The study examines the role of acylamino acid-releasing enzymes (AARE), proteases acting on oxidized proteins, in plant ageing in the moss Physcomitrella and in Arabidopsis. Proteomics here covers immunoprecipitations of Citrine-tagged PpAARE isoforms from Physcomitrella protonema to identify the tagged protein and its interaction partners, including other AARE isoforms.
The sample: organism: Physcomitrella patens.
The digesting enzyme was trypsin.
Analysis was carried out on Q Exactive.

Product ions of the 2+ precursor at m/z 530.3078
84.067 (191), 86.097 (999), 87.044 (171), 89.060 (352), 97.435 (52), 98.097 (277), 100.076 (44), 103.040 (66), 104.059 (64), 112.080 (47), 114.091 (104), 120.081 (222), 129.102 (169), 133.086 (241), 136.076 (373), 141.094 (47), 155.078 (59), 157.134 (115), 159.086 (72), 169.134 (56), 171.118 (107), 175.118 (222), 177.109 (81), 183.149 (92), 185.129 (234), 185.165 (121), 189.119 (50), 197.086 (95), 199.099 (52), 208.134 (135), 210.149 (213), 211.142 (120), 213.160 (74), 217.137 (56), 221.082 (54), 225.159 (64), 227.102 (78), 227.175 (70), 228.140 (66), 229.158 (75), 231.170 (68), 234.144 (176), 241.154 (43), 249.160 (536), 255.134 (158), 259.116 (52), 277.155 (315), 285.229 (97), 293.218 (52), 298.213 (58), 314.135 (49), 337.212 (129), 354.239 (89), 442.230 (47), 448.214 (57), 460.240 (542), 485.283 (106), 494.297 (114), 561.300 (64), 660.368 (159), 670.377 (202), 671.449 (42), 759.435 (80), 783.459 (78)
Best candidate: IYIPLPESK, 98%
Mods: none
Calculated monoisotopic mass: 1058.6012 Da
Matched intensity: 38%
Bond coverage: 4 of 8
Precursor neutral mass: 1058.601 Da
Ion assignments: y2 at 234.144 | y4 at 460.240 | y6 at 670.377 | y7 at 783.459 | b2 at 277.155 | y1-H2O at 129.102 | y4-H2O at 442.230 | a2 at 249.160 | int PES at 314.135 | Imm-L/I at 86.097 | Imm-Y at 136.076
Another precursor seems to contribute: IALVVITGDR [z=2] - y1 at 175.118 | b2 at 185.129 | b3 at 298.213 | y4 at 448.214 | y5 at 561.300 | y6 at 660.368 | y7 at 759.435